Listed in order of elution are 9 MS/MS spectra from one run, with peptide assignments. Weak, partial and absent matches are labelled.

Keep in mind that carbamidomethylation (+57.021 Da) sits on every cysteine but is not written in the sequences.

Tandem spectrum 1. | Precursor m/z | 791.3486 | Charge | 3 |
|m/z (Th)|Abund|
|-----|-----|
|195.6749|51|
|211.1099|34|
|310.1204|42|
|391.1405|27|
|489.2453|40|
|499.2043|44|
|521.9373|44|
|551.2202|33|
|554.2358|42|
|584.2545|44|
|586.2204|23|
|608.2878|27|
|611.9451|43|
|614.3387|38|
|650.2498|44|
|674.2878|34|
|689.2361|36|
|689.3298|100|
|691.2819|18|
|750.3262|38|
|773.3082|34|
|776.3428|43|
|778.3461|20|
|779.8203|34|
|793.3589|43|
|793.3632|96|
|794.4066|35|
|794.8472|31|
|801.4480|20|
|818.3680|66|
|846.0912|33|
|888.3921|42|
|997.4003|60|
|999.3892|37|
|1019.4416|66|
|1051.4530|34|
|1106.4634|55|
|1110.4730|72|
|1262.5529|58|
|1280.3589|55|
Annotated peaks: 489.2453 y5, 689.3298 y7 +AE, 818.3680 y8 +E, 1019.4416 y10 +NS, 1106.4634 y11 +S, 1262.5529 y13 +GV, 997.4003 b10, 499.2043 b10²⁺, 1110.4730 b11 +I, 584.2545 b12²⁺ +G, 551.2202 b6-H2O
ID: GGSHETEGNQIGVSNSEAEAEGGR
Conf.: probable, 90%
Mods: none; Matched intensity: 37%; Backbone bonds with an ion: 8 of 23; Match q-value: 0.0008; Neutral mass: 2371.024 Da

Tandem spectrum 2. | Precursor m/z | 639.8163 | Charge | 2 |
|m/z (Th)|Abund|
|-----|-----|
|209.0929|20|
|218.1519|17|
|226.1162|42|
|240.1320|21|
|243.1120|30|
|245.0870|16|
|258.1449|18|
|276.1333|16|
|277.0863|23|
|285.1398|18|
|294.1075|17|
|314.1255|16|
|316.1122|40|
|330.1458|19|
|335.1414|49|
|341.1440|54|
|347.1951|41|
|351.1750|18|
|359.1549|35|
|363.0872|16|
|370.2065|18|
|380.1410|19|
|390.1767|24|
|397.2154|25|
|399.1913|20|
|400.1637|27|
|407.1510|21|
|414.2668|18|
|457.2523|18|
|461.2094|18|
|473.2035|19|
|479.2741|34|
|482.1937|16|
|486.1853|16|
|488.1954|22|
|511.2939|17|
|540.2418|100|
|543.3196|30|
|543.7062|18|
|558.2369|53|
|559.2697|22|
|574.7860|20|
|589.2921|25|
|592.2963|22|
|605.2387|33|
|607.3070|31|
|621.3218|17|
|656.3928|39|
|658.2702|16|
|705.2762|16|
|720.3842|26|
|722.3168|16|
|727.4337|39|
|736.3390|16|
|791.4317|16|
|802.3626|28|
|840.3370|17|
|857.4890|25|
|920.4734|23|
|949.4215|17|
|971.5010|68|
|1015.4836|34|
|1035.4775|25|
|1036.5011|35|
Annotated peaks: 218.1519 y2 +AK, 607.3070 y5 +EM[Oxidation]L, 720.3842 y6 +I, 791.4317 y7 +A, 920.4734 y8 +E, 359.1549 b3 +DKD, 488.1954 b4 +E, 414.2668 y4-CH4SO, 589.2921 y5-H2O, 656.3928 y6-CH4SO, 727.4337 y7-CH4SO, 971.5010 y9-CH4SO, 226.1162 b2-H2O, 341.1440 b3-H2O
ID: DKDEAIEM[Oxidation]LAK
Conf.: secure, 98%
Mods: oxidation on M8; Matched intensity: 27%; Backbone bonds with an ion: 5 of 10; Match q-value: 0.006; Neutral mass: 1277.618 Da

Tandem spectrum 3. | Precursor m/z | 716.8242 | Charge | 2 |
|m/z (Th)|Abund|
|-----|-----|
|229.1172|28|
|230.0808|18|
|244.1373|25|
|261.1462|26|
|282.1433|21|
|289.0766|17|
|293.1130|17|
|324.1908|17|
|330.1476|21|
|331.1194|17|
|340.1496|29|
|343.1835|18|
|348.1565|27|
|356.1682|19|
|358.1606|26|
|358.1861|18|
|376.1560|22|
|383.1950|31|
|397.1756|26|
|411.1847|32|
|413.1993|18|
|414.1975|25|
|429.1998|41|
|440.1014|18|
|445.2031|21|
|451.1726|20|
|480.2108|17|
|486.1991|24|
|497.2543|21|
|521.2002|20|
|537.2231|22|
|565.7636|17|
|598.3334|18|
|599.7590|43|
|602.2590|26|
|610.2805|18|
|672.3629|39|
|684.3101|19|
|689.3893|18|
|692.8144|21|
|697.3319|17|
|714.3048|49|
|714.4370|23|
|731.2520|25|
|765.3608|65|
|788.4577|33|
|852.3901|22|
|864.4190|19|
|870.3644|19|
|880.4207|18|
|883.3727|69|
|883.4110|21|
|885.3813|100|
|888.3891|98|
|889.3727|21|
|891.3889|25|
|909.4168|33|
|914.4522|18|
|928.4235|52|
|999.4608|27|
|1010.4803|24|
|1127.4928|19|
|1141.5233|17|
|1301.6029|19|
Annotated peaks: 765.3608 y6, 928.4235 y7 +Y, 229.1172 b2 +EV, 358.1606 b3 +E, 883.3727 b7, 864.4190 y7-CH4SO, 340.1496 b3-H2O
ID: EVEFYNTM[Oxidation]VER
Conf.: secure, 98%
Mods: oxidation on M8; Matched intensity: 16%; Backbone bonds with an ion: 5 of 10; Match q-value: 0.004; Neutral mass: 1431.634 Da

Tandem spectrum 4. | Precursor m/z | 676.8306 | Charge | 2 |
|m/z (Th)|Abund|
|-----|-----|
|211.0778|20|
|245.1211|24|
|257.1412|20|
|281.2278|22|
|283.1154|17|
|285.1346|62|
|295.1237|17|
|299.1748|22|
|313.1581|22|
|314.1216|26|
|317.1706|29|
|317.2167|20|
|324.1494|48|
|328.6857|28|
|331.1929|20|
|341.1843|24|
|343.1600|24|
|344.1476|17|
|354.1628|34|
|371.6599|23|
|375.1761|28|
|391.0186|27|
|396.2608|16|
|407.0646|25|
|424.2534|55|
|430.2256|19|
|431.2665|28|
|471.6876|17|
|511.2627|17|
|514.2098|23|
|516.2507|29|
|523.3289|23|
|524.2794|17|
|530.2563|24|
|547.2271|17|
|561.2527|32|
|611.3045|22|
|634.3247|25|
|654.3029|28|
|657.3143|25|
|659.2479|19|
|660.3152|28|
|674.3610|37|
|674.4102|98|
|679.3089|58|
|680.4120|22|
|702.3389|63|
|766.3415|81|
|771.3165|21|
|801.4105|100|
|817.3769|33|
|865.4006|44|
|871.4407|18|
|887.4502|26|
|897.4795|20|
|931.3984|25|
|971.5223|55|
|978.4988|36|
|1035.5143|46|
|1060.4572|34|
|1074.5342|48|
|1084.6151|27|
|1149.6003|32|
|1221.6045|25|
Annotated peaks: 679.3089 y5, 766.3415 y6 +S, 865.4006 y7 +V, 978.4988 y8 +L, 1035.5143 y9 +G, 375.1761 b4, 674.3610 b7 +LVS, 702.3389 y6-CH4SO, 801.4105 y7-CH4SO, 971.5223 y9-CH4SO, 424.2534 b5-CH4SO, 523.3289 b6-CH4SO
ID: GM[Oxidation]LGLVSVEEM[Oxidation]R
Conf.: probable, 90%
Mods: oxidation on M2 and oxidation on M11; Matched intensity: 31%; Backbone bonds with an ion: 5 of 11; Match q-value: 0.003; Neutral mass: 1351.647 Da

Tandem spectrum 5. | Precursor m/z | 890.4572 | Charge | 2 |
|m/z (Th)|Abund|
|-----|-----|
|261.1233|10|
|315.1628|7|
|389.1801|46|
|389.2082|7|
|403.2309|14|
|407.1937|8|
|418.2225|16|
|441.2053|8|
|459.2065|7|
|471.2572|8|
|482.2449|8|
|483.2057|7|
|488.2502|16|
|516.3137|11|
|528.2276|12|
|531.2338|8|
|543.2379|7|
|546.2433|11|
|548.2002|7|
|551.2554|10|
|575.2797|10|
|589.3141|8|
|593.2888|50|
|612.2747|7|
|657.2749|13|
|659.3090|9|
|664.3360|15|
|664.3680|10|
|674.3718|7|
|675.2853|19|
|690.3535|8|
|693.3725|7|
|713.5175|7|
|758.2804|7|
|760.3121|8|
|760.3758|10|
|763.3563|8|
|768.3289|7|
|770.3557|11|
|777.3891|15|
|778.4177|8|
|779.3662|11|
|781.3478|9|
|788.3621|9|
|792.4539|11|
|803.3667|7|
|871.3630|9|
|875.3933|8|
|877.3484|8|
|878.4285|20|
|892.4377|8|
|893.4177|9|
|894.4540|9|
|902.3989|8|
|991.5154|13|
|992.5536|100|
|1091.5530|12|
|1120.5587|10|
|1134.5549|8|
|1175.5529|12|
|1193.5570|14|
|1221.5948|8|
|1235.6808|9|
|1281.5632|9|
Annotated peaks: 992.5536 y8, 546.2433 b5, 675.2853 b6 +E, 788.3621 b7 +I, 528.2276 b5-H2O, 657.2749 b6-H2O, 770.3557 b7-H2O, 760.3758 a7, 459.2065 int(ESLE)
ID: SESLEEIPIHDELIR
Conf.: uncertain, 60%
Alternative assignments: anything else, uncertain, 40%
Neutral mass: 1778.900 Da

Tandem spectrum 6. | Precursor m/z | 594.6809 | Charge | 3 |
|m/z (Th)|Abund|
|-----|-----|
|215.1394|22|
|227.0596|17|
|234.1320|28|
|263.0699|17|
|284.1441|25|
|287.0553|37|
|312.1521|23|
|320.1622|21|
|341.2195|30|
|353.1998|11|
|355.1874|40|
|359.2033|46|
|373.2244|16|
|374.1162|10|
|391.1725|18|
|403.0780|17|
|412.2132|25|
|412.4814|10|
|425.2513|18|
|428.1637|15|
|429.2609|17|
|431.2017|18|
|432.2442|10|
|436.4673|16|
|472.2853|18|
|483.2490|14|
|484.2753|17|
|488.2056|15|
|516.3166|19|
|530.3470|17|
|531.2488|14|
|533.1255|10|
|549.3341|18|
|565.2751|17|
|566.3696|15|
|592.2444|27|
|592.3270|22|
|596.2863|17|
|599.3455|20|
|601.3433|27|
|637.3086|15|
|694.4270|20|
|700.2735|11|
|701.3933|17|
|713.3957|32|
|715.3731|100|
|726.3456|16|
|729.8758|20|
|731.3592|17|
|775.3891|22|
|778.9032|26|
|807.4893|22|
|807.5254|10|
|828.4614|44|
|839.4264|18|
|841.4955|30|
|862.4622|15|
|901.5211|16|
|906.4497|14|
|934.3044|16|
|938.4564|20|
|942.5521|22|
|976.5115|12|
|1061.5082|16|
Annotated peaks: 359.2033 y3 +PSR, 472.2853 y4 +I, 715.3731 y6 +NE, 828.4614 y7 +L, 566.3696 b5, 694.4270 b6 +Q, 841.4955 b7 +F, 713.3957 y12-H2O²⁺, 549.3341 b5-NH3, 341.2195 int(IVQ)
ID: KPIVQQFLLNEIPSR
Conf.: secure, 99%
Mods: none; Matched intensity: 26%; Backbone bonds with an ion: 7 of 14; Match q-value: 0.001; Neutral mass: 1781.021 Da

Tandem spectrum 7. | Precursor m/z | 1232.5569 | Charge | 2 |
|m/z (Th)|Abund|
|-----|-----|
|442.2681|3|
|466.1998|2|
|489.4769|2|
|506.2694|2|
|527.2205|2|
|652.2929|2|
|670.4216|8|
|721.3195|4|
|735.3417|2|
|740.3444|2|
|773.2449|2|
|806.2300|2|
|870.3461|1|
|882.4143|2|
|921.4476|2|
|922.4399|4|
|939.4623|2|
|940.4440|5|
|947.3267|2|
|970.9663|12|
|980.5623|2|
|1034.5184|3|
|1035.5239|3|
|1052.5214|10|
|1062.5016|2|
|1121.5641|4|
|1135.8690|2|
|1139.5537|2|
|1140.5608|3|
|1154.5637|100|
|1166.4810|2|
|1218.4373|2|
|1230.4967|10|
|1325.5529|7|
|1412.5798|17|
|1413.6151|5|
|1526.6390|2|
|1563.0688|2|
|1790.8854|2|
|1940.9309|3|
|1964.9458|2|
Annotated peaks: 1325.5529 y11, 1412.5798 y12 +S, 1052.5214 b11, 1139.5537 b12 +S, 721.3195 b8-H2O, 1034.5184 b11-H2O, 1035.5239 b11-H2O iso1
ID: AYSSGSSVSLISPDEM[Oxidation]EGFEDIK
Conf.: uncertain, 60%
Alternative assignments: anything else, uncertain, 40%
Neutral mass: 2463.099 Da

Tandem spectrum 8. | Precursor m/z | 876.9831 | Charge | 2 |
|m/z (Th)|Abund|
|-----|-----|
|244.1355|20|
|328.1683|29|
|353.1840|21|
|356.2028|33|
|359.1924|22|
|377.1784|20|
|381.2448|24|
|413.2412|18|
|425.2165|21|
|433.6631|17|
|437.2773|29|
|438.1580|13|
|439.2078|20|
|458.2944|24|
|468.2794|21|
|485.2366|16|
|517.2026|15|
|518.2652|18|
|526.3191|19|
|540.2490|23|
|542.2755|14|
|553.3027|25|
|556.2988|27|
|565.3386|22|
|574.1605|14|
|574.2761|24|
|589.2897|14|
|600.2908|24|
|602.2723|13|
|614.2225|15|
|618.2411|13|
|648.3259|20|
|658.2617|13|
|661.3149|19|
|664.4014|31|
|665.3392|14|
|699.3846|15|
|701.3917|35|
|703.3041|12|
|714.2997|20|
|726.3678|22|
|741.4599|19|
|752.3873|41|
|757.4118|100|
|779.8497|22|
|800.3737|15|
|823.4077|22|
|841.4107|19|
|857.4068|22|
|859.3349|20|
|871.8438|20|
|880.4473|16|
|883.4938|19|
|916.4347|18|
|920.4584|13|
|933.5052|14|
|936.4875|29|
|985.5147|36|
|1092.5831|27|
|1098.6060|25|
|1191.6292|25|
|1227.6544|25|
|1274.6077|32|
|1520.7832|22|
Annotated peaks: 757.4118 y7, 985.5147 y9 +DL, 1098.6060 y10 +L, 1227.6544 y11 +E, 526.3191 b5, 883.4938 b8 +ELD
ID: AVILEELDLGPDDLLK
Conf.: probable, 90%
Mods: none; Matched intensity: 16%; Backbone bonds with an ion: 5 of 15; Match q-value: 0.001; Neutral mass: 1751.952 Da

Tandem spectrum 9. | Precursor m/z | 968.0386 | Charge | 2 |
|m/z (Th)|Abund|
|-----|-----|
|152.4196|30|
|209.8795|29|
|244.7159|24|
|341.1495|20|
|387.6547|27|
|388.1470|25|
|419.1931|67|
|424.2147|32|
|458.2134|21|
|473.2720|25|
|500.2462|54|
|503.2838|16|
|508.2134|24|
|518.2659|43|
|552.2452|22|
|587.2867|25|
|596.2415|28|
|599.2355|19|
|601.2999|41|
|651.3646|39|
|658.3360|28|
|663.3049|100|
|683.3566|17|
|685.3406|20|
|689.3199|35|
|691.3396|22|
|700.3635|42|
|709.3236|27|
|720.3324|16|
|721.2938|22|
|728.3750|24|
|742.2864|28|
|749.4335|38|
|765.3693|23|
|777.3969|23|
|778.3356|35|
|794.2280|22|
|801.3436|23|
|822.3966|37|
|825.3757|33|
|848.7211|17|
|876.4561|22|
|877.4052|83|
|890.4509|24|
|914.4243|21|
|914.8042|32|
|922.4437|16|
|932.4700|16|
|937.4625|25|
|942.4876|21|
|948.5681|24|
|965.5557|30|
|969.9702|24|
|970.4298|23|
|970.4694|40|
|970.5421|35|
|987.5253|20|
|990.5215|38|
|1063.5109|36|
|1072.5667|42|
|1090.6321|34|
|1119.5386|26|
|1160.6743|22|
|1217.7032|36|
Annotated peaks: 749.4335 y7, 1160.6743 y12, 1217.7032 y13 +G, 419.1931 b4, 518.2659 b5 +V, 587.2867 b6-H2O
ID: SLM[Oxidation]AVSIGAAAVVVGLAAYR
Conf.: probable, 90%
Mods: oxidation on M3; Matched intensity: 12%; Backbone bonds with an ion: 5 of 19; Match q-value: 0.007; Neutral mass: 1934.063 Da

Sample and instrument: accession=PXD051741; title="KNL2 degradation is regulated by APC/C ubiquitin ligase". The sample comes from Arabidopsis thaliana. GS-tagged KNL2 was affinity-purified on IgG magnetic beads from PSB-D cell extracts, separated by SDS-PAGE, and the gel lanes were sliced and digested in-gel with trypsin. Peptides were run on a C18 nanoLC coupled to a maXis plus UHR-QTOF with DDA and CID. Proteins were proteolysed with trypsin. The measurements were made on maXis.